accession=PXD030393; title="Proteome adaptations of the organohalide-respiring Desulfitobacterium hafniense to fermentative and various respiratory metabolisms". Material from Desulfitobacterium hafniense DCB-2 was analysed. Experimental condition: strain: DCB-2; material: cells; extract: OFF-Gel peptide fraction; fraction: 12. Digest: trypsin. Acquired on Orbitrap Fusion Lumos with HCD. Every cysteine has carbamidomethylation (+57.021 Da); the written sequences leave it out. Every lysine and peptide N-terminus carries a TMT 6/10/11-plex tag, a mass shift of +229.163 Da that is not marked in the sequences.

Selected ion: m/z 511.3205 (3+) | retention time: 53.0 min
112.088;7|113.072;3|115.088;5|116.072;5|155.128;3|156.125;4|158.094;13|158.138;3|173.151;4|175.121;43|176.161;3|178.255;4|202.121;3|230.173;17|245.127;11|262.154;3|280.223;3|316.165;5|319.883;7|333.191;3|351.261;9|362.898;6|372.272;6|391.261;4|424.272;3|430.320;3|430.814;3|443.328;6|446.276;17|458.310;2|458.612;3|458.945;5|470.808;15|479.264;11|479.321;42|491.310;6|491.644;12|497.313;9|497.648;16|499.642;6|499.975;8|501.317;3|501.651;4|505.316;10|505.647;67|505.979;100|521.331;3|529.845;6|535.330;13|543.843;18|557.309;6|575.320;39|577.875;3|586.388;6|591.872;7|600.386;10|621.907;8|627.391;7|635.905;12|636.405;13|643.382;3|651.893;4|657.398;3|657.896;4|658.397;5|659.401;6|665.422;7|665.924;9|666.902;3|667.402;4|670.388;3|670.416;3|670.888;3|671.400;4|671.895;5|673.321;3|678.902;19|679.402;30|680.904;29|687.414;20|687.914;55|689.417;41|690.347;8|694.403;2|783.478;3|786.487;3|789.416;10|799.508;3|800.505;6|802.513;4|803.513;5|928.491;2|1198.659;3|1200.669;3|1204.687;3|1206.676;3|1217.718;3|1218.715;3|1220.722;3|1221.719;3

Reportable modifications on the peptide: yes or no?
No modification to report.

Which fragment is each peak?
y1: 175.12
y2: 262.15
y3: 333.19
y4: 446.28
y5: 575.32
y6: 690.35
y7: 789.42
b2^2: 372.27
b4^2: 479.32
b5^2: 543.84
b6^2: 600.39
b7^2: 635.91
y1-17: 158.09
y2-17: 245.13
y3-17: 316.17
y5-18: 557.31
y6-17: 673.32
y8-17: 928.49
b4-17^2: 470.81
b5-17^2: 535.33
b6-17^2: 591.87
b7-17^2: 627.39
b8-18^2: 670.42
prec-18^3: 505.32
prec-17^3: 505.65
imm R-17: 112.09
whole tag: 230.17
prec-17^3 iso1: 505.98
b7^2 iso1: 636.41

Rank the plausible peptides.
KRVDELASR
Chance of being right: 99%
Competing matches: none in contention

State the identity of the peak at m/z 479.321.
For m/z 479.321, the assignment is b4^2: the first 4 residues (KRVD), charge 2+.

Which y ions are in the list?
y1, y2, y3, y4, y5, y6 and y7.

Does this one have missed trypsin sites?
Yes, 2; the enzyme did not cut after K1 and R2.